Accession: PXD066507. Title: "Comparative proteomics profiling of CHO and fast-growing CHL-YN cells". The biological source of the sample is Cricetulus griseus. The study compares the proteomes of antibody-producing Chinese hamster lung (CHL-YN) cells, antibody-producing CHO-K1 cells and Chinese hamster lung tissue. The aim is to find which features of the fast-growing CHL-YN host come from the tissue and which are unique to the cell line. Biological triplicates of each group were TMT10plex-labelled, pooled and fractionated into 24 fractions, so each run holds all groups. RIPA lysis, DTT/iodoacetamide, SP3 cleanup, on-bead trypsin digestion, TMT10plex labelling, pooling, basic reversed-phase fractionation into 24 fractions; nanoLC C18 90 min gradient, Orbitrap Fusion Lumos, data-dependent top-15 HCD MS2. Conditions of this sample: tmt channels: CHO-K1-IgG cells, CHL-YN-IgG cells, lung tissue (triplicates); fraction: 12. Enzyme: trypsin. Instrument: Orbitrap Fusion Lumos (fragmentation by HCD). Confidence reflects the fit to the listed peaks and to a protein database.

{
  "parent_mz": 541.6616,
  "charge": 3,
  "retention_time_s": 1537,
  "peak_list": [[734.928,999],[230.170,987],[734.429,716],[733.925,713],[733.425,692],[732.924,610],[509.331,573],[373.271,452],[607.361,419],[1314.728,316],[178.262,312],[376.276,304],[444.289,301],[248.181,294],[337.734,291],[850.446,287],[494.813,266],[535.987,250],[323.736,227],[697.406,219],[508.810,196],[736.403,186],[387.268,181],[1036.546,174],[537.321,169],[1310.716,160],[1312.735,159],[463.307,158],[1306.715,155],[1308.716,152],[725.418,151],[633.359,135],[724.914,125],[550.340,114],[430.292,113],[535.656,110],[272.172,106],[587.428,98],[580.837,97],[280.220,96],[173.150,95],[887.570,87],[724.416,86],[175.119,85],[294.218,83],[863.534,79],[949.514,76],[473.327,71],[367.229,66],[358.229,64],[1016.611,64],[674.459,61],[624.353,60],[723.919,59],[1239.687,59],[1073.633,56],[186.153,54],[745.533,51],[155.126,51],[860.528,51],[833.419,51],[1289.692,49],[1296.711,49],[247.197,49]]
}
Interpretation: (tmt)-K(tmt)SVNEGSSK(tmt)
Match probability: 99%
Monoisotopic mass: 1621.9608 Da | Precursor error: +1.4 ppm | Intensity explained: 36% | Cleavages seen: 8 of 8 | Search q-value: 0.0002 | Precursor neutral mass: 1621.963 Da | Residues whose order the peaks leave open: none
Fragment assignments: {"230.170": "intact tag", "294.218": "b1^2", "337.734": "b2^2", "376.276": "y1", "387.268": "b3^2", "444.289": "b4^2", "463.307": "y2", "508.810": "b5^2", "535.656": "parent-H2O^3", "535.987": "parent-NH3^3", "537.321": "b6^2", "550.340": "y3", "580.837": "b7^2", "587.428": "b1", "607.361": "y4", "624.353": "b8^2", "674.459": "b2", "736.403": "y5", "745.533": "a3", "833.419": "y6-NH3", "850.446": "y6", "887.570": "b4", "949.514": "y7", "1016.611": "b5", "1036.546": "y8", "1073.633": "b6"}